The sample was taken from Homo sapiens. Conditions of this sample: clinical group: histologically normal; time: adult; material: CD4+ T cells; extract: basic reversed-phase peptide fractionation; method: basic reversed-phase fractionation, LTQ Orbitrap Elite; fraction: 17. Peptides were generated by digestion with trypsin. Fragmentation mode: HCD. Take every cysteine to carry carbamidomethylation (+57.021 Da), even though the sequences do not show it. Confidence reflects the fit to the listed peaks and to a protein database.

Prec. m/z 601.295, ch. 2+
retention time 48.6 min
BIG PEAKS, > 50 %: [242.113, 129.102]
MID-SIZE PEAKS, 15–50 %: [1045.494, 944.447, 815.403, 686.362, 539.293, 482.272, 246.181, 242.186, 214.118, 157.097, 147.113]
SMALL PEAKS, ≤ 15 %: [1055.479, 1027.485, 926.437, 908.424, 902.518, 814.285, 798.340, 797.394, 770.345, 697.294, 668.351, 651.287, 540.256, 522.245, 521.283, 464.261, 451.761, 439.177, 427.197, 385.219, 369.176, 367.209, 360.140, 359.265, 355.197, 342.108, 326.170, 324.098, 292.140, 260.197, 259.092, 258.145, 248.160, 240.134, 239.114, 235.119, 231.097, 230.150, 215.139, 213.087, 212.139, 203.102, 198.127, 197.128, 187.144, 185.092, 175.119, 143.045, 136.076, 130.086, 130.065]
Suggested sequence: [Carbamyl]-LTEEFGPHTK (99%)
Mods: carbamylation on the N-terminus
Formula: C53H80N14O18
Share of listed intensity explained: 55%
Cleavages seen: 9 of 9
Protein: Nck-associated protein 1-like (NCKAP1L, P55160)
Position in protein: 190-199
Protein's organism: Homo sapiens
Order not fixed by the main ion series: none
Fragment annotation:
a1+: 129.102
y6+: 686.362
y9+: 1045.494
y5+: 539.293
y7+: 815.403
b1+: 157.097
y8+: 944.447
y1+: 147.113
y4+: 482.272
internal TE: 231.097
y8-H2O+: 926.437
b2-H2O+: 240.134
y7-H2O+: 797.394
internal TE-CO: 203.102
internal PH: 235.119
b2+: 258.145
internal TE-H2O: 213.087
y1-NH3+: 130.086
internal TEE: 360.140
y9-H2O+: 1027.485
b3-H2O+: 369.176
y6-H2O+: 668.351
y3+: 385.219
y2+: 248.160
y5-H2O+: 521.283
y3-H2O+: 367.209
internal EE: 259.092
a2+: 230.150
y4-H2O+: 464.261
internal GPH: 292.140
b9+: 1055.479
internal HT: 239.114